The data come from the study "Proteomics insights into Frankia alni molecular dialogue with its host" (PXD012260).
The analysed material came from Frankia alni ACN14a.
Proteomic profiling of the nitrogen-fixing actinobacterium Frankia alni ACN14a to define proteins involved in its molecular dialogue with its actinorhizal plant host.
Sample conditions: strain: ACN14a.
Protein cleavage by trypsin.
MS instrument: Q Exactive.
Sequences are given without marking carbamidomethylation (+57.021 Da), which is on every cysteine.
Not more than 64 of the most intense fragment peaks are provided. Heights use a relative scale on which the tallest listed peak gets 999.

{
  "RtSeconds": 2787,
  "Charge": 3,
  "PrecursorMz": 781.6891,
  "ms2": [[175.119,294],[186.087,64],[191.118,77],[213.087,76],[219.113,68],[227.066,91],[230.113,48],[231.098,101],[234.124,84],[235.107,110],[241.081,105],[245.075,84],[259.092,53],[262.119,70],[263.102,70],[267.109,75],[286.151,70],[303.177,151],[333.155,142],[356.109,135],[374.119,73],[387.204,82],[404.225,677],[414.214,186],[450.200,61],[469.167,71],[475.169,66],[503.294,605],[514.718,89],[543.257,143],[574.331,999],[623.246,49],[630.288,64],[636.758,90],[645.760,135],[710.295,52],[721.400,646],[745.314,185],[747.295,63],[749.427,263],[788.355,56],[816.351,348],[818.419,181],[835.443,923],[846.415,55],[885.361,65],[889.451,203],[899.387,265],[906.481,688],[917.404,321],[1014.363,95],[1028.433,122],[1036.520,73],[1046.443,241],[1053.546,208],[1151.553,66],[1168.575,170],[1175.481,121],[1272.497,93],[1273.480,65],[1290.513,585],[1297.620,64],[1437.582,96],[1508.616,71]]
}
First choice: YLHESDATEEDFANFAVTQR (very strong)
Modifications: none | Chemical formula: C102H147N27O37 | Calculated monoisotopic mass: 2342.0451 Da | Error: +0.2 ppm | Bond coverage: 17 of 19 | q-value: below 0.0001 | From protein: Lipid transfer protein (FRAAL0409, Q0RTL4) | Location: 147-166
Marked peaks: 175.119 y1+, 186.087 int(AN), 191.118 int(FA-CO), 213.087 int(TE-H2O), 219.113 int(FA), 227.066 int(ED-H2O), 230.113 int(TQ), 231.098 int(TE), 234.124 int(NF-CO), 235.107 int(DF-CO), 241.081 int(EE-H2O), 245.075 int(ED), 259.092 int(EE), 262.119 int(NF), 263.102 int(DF), 267.109 int(HE), 286.151 y2-NH3+, 303.177 y2+, 333.155 int(FAN), 356.109 int(EED-H2O), 374.119 int(EED), 404.225 y3+, 414.214 b3+, 450.200 b8-H2O++, 469.167 int(HESD), 475.169 int(TEED), 503.294 y4+, 514.718 b9-H2O++, 543.257 b4+, 574.331 y5+, 630.288 b5+, 636.758 b11-H2O++, 645.760 b11++, 710.295 b12-H2O++, 721.400 y6+, 745.314 b6+, 788.355 a7+, 816.351 b7+, 818.419 y7-NH3+, 835.443 y7+, 885.361 b15++, 889.451 y8-NH3+, 899.387 b8-H2O+, 906.481 y8+, 917.404 b8+, 1028.433 b9-H2O+, 1036.520 y9-NH3+, 1046.443 b9+, 1053.546 y9+, 1151.553 y10-NH3+, 1168.575 y10+, 1175.481 b10+, 1272.497 b11-H2O+, 1290.513 b11+, 1297.620 y11+, 1437.582 b12+, 1508.616 b13+